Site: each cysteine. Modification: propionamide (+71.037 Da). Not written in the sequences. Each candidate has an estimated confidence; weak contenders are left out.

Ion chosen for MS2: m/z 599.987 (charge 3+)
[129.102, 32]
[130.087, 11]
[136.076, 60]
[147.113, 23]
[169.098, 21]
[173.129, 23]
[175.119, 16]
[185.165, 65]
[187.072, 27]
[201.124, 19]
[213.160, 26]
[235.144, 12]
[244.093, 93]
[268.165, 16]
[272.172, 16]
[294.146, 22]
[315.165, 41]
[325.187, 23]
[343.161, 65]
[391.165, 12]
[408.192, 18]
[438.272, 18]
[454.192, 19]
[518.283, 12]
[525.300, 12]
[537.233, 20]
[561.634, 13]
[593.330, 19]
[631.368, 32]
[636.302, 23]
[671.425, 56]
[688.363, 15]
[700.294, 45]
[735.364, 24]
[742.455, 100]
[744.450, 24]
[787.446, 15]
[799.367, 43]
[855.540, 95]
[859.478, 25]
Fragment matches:
129.102	y1-H2O
130.087	y1-NH3
136.076	immonium Y
147.113	y1
185.165	a2
213.160	b2
268.165	int. PAV
294.146	y2
325.187	int. PAVG
391.165	y3-NH3
408.192	y3
438.272	int. PAVGI
525.300	int. PAVGIS
537.233	y4
636.302	y5-CH4SO
700.294	y5
735.364	y6-CH4SO
799.367	y6
Assignment: VLPAVGISYVVYENM(ox)K (90%)
Molecular formula: C83H132N18O24S; Monoisotopic mass: 1796.9383 Da; Share of listed intensity explained: 40%; Backbone bonds with an ion: 7 of 15; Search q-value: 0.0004; Protein: Mitochondrial adenyl nucleotide antiporter SLC25A24 (SLC25A24, A5PJZ1); Residues: 454-469; Species: Bos taurus; Neutral mass: 1796.939 Da
Probably co-isolated: DAGVIAGLNVLR (2+), giving y1 175.119, b2 187.072, b3 244.093, b4 343.161, y7 742.455, y8 855.540

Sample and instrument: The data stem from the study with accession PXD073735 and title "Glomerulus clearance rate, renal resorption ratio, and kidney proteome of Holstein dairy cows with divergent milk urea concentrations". The biological source of the sample is Bos taurus. The protein sample was treated with trypsin for digestion. The data come from Q Exactive HF.